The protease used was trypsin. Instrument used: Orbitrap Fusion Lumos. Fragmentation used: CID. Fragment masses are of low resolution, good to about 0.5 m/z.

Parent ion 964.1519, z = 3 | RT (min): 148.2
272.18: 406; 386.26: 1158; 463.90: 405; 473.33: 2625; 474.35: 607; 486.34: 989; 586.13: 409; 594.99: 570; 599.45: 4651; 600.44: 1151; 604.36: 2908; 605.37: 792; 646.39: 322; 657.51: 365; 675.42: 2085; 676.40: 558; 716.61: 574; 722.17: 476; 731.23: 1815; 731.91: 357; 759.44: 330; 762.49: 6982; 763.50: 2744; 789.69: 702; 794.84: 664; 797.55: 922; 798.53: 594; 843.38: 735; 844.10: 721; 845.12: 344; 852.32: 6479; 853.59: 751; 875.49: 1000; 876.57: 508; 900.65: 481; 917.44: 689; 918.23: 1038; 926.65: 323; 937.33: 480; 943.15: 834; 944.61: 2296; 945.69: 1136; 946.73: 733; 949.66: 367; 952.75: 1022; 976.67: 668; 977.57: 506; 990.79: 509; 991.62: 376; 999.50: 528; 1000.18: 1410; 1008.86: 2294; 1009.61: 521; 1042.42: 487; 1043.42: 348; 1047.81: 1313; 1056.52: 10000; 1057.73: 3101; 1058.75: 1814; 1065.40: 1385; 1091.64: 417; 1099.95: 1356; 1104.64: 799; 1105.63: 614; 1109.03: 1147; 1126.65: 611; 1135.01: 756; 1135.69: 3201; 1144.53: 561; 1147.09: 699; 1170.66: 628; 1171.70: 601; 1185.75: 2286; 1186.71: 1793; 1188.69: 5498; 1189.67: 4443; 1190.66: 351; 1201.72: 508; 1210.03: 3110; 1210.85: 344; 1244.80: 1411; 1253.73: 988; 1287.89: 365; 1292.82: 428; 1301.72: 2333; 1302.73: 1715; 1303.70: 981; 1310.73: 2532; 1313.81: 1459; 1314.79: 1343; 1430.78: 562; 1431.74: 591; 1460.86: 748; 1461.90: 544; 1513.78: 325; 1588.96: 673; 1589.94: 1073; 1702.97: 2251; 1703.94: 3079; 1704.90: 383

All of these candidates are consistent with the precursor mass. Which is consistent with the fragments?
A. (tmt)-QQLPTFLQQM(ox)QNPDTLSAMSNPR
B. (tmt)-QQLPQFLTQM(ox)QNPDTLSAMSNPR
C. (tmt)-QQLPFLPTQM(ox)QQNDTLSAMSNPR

Choice A ((tmt)-QQLPTFLQQM(ox)QNPDTLSAMSNPR). Matching the b and y ions to the spectrum gives 27 for A, 22 for B and 14 for C.

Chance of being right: 99%
Fragment annotation:
m/z 762.49: y7
m/z 852.32: b12^2
m/z 1188.69: y11
m/z 599.45: b3
m/z 1189.67: y11 iso1
m/z 1210.03: b19^2
m/z 604.36: y5
m/z 763.50: y7 iso1
m/z 473.33: y4
m/z 944.61: b6
m/z 1008.86: b15^2
m/z 1185.75: b8
m/z 1702.97: b12
m/z 675.42: y6
m/z 1186.71: b8 iso1
m/z 1313.81: b9
m/z 1065.40: b16^2
m/z 1314.79: b9 iso1
m/z 1047.81: y18^2
m/z 386.26: y3
m/z 600.44: b3 iso1
m/z 1109.03: b17^2
m/z 945.69: b6 iso1
m/z 875.49: y8
m/z 486.34: b2
m/z 797.55: b5
m/z 605.37: y5 iso1
m/z 853.59: y15^2
m/z 1460.86: b10
m/z 917.44: y16^2
m/z 1588.96: b11
m/z 976.67: y9
m/z 1170.66: y11-H2O
m/z 474.35: y4 iso1
m/z 798.53: b5 iso1
m/z 1431.74: y13 iso1
m/z 594.99: y11^2
m/z 1430.78: y13
m/z 676.40: y6 iso1
m/z 1461.90: b10 iso1
m/z 876.57: y8 iso1
m/z 977.57: y9 iso1
m/z 900.65: b13^2
m/z 1091.64: y10
m/z 272.18: y2
m/z 926.65: b6-H2O